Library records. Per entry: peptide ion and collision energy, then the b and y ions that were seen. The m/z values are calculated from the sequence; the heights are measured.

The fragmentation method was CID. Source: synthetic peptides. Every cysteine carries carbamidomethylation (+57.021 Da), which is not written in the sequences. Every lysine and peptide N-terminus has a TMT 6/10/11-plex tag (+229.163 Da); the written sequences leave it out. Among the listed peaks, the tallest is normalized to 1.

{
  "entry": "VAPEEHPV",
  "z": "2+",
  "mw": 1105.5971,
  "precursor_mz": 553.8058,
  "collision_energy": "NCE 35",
  "mz_values": [446.740, 892.473, 755.414, 626.371, 215.139, 481.241, 495.266, 400.276, 329.239, 352.198, 707.336, 778.373, 497.328],
  "intensity_values": [1.000, 0.910, 0.550, 0.350, 0.330, 0.180, 0.120, 0.060, 0.040, 0.030, 0.030, 0.020, 0.010],
  "ann": ["b6(2+)", "b6", "b5", "b4", "y2", "y4", "b7(2+)", "b2", "b1", "y3", "y6", "y7", "b3"]
}

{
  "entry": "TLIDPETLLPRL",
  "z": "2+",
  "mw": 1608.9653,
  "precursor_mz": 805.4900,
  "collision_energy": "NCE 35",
  "mz_values": [938.567, 672.413, 712.472, 444.302, 557.386, 331.218, 739.943, 898.508, 1053.594, 1225.724, 1166.678, 1279.762, 385.256, 1112.640, 498.340],
  "intensity_values": [1.000, 0.910, 0.090, 0.060, 0.060, 0.040, 0.040, 0.040, 0.040, 0.040, 0.030, 0.030, 0.020, 0.020, 0.010],
  "ann": ["y8", "b4", "y6", "b2", "b3", "b1", "b11(2+)", "b6", "y9", "b9", "y10", "y11", "y3", "b8", "y4"]
}

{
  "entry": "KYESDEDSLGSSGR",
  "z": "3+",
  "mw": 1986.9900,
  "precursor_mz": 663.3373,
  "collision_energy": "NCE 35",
  "mz_values": [541.300, 907.412, 440.271, 706.851, 605.821, 791.904, 463.226, 763.393, 778.369, 1109.471, 483.787, 879.534, 576.310, 835.420, 294.218, 375.749, 587.428, 1022.439, 406.204, 878.936, 1401.576, 319.172, 389.688, 1238.513, 619.760, 750.491],
  "intensity_values": [1.000, 0.560, 0.420, 0.280, 0.240, 0.180, 0.150, 0.140, 0.130, 0.120, 0.090, 0.090, 0.070, 0.070, 0.060, 0.060, 0.040, 0.040, 0.030, 0.030, 0.030, 0.020, 0.020, 0.020, 0.010, 0.010],
  "ann": ["b5(2+)", "y9", "b3(2+)", "b8(2+)", "b6(2+)", "b10(2+)", "y5", "b9(2+)", "y8", "y11", "b4(2+)", "b3", "y6", "b11(2+)", "b1(2+)", "b2(2+)", "b1", "y10", "y4", "b12(2+)", "y13", "y3", "y8(2+)", "y12", "y12(2+)", "b2"]
}

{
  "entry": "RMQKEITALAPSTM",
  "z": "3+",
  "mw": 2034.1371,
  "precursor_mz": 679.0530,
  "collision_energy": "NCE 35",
  "mz_values": [800.984, 765.466, 622.881, 708.924, 893.026, 435.191, 566.339, 943.550, 251.106, 619.312, 501.818, 506.228, 645.370, 791.397],
  "intensity_values": [1.000, 0.430, 0.180, 0.150, 0.110, 0.080, 0.060, 0.040, 0.030, 0.030, 0.020, 0.020, 0.010, 0.010],
  "ann": ["b10(2+)", "b9(2+)", "b6(2+)", "b8(2+)", "b12(2+)", "y4", "b5(2+)", "b13(2+)", "y2", "y6", "b4(2+)", "y5", "b3", "y8"]
}

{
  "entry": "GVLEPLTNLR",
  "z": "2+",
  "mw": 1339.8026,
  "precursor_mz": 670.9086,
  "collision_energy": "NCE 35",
  "mz_values": [628.387, 713.430, 955.557, 386.260, 499.344, 838.524, 842.473, 1166.698, 1053.614, 287.192, 939.571, 1054.625, 503.294, 288.203, 616.378, 725.440, 402.246],
  "intensity_values": [1.000, 0.890, 0.300, 0.210, 0.200, 0.150, 0.140, 0.140, 0.120, 0.110, 0.090, 0.090, 0.040, 0.030, 0.030, 0.030, 0.020],
  "ann": ["b4", "y6", "y8", "b2", "b3", "b6", "y7", "b9", "b8", "b1", "b7", "y9", "y4", "y2", "y5", "b5", "y3"]
}